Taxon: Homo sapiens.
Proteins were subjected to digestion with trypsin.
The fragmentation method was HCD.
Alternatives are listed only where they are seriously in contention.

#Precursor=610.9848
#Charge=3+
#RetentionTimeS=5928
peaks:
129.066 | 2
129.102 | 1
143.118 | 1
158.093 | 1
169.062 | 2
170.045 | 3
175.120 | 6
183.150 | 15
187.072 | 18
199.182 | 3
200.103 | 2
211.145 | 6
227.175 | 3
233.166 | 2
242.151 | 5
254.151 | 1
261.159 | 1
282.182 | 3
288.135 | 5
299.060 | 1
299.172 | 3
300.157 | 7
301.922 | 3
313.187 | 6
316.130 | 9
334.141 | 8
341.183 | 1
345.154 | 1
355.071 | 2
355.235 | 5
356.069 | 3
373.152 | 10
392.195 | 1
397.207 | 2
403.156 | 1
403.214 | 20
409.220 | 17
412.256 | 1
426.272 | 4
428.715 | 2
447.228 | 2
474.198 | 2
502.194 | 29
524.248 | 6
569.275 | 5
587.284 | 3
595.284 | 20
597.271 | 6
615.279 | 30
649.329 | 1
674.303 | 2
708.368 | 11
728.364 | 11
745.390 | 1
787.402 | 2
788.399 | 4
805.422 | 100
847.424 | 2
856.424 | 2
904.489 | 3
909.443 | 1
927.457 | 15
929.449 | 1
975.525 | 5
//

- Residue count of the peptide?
  17 amino acid residues.

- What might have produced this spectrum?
  [Gln->pyro-Glu]-QGFGELLQAVPLADSFR [0.99]

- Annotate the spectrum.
  175.120 -> y1; 409.220 -> y3; 524.248 -> y4; 595.284 -> y5; 708.368 -> y6; 805.422 -> y7; 403.214 -> y7^2; 904.489 -> y8; 975.525 -> y9; 169.062 -> b2; 316.130 -> b3; 373.152 -> b4; 502.194 -> b5; 615.279 -> b6; 728.364 -> b7; 856.424 -> b8; 927.457 -> b9; 158.093 -> y1-NH3; 392.195 -> y3-NH3; 788.399 -> y7-NH3; 597.271 -> b6-H2O; 909.443 -> b9-H2O; 288.135 -> a3; 345.154 -> a4; 474.198 -> a5; 587.284 -> a6; 183.150 -> internal-PL-CO; 187.072 -> internal-GE; 199.182 -> internal-LL-CO; 200.103 -> internal-QA; 211.145 -> internal-PL; 227.175 -> internal-LL; 242.151 -> internal-LQ; 282.182 -> internal-PLA; 299.172 -> internal-QAV; 300.157 -> internal-GEL; 313.187 -> internal-LQA; 334.141 -> internal-FGE; 355.235 -> internal-LLQ; 397.207 -> internal-PLAD; 412.256 -> internal-LQAV; 426.272 -> internal-LLQA; 447.228 -> internal-FGEL

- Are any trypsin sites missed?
  No.

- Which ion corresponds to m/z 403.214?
  Peak at m/z 403.214, assigned y7^2: the last 7 residues (PLADSFR), charge 2+.

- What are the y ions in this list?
  y1, y3, y4, y5, y6, y7, y8 and y9.